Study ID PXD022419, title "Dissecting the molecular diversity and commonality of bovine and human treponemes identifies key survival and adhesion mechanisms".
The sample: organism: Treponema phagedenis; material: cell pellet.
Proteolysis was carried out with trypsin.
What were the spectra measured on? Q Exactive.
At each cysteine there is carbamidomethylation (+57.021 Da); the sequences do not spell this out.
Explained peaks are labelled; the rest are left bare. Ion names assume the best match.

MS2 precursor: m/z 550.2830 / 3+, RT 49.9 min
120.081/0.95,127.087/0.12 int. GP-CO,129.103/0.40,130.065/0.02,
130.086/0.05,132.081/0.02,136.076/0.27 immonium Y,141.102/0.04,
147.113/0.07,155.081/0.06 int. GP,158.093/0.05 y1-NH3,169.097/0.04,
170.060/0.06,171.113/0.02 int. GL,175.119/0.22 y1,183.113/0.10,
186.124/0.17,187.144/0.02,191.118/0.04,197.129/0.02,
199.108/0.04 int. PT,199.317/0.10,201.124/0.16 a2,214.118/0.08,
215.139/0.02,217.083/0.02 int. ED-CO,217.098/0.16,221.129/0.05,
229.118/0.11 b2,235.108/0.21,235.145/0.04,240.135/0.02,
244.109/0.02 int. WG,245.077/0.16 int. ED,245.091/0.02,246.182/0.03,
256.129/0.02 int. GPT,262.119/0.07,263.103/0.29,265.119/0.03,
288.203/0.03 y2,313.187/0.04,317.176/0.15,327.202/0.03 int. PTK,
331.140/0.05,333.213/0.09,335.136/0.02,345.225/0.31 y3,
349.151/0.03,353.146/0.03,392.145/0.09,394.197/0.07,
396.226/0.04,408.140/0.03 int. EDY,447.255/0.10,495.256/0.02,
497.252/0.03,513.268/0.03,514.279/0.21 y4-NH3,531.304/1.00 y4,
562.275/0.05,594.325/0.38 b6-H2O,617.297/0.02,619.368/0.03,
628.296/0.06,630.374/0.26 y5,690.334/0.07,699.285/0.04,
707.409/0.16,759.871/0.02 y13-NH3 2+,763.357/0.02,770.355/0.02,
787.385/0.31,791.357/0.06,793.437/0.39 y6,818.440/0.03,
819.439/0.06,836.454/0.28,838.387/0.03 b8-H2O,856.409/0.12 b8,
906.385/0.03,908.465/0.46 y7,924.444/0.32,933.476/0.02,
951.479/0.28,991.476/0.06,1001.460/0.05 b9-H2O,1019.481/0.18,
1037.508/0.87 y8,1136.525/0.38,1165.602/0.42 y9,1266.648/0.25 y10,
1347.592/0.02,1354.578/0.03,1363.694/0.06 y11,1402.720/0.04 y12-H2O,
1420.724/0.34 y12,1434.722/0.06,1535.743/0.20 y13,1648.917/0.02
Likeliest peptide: IDGPTKEDYVWGLR [0.99]
Modified residues: none | Elemental formula: C75H113N19O23 | Calculated monoisotopic mass: 1647.8257 Da | Precursor mass error: +0.9 ppm | Explained intensity: 51% | Backbone bonds with an ion: 13 of 13 | Protein: Aminotransferase class I/II-fold pyridoxal phosphate-dependent enzyme (FUT82_11420, A0A0B7GXY0) | Location: 266-279 | Neutral mass: 1647.827 Da | Residues the ladder does not order: none
Apparently also in the isolation window: FDEIFNSVK/2 at m/z 549.78, with 147.113 = y1, 246.182 = y2, 263.103 = b2, 333.213 = y3, 392.145 = b3, 447.255 = y4, 707.409 = y6, 836.454 = y7, 951.479 = y8